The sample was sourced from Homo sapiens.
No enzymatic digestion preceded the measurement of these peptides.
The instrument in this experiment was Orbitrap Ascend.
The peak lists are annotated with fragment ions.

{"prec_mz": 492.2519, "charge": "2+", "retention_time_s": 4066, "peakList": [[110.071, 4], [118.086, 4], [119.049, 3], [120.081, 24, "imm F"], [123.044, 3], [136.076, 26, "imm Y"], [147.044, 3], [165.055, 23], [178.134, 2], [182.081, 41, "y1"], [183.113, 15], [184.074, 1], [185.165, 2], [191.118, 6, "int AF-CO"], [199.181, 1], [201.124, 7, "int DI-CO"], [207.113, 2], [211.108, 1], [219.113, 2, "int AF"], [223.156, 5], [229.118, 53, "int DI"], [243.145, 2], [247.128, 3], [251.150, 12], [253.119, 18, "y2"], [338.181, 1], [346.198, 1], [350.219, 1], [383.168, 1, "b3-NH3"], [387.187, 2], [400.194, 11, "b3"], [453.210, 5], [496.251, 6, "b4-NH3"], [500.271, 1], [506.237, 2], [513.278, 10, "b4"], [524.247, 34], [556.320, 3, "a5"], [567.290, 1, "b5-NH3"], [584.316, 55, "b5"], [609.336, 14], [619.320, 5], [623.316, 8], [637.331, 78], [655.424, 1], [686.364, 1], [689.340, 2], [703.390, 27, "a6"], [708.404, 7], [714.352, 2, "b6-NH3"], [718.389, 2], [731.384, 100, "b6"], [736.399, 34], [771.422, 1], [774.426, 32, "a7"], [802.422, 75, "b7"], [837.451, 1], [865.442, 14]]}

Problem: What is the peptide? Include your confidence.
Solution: RQDIAFAY 0.99
Another precursor seems to contribute: HLSDAIVEV (2+, m/z 491.76): y1 118.09; y2 247.13; b2 251.15; b3 338.18; y3 346.20; b4 453.21; b5 524.25; b6 637.33; b7 736.40; b8 865.44